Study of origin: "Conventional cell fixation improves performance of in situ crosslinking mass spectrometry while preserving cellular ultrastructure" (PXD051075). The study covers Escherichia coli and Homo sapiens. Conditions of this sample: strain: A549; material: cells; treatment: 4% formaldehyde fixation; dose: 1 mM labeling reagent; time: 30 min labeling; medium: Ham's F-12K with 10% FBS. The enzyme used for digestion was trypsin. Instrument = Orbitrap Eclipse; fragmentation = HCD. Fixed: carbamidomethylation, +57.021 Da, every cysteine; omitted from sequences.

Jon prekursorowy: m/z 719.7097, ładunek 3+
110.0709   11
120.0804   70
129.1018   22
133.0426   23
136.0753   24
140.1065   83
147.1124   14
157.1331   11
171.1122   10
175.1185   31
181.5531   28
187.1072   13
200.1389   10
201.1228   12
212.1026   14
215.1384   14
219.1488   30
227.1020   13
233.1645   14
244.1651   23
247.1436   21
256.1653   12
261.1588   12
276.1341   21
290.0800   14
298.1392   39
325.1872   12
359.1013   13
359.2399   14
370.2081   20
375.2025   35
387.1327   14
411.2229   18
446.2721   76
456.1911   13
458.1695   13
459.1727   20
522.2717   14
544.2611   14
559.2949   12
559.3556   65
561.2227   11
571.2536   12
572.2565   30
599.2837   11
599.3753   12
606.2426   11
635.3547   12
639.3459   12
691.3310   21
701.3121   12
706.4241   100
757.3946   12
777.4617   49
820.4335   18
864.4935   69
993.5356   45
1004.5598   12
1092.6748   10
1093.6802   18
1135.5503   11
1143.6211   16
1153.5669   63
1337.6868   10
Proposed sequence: VFQFLNAK(+56.03)CESAFLSK(+56.03)R, 90%
Mods: propionylation on K8 and propionylation on K16
Chemical formula: C99H153N25O27S
Precursor error: -0.7 ppm
Explained intensity: 58%
Source protein: Large ribosomal subunit protein eL24 (RPL24, P83731)
Position in protein: 28-44
Protein's organism: Homo sapiens
Observed mass: 2156.107 Da
Order not shown by the fragments: V1-F2, N6-A7
Explained peaks:
120.0804	imm F
133.0426	imm C(cam)
175.1185	y(1)
201.1228	int. LS
219.1488	a(2)
233.1645	int. FL-CO
247.1436	b(2)
256.1653	int. AK(+56.03)
261.1588	int. FL
276.1341	int. FQ
290.0800	int. CE
359.2399	y(2)
370.2081	int. NAK(+56.03)
375.2025	b(3)
446.2721	y(3)
522.2717	b(4)
559.3556	y(4)
635.3547	b(5)
706.4241	y(5)
777.4617	y(6)
820.4335	b(7)
864.4935	y(7)
993.5356	y(8)
1004.5598	b(8)
1135.5503	y(9)-H2O
1153.5669	y(9)
1337.6868	y(10)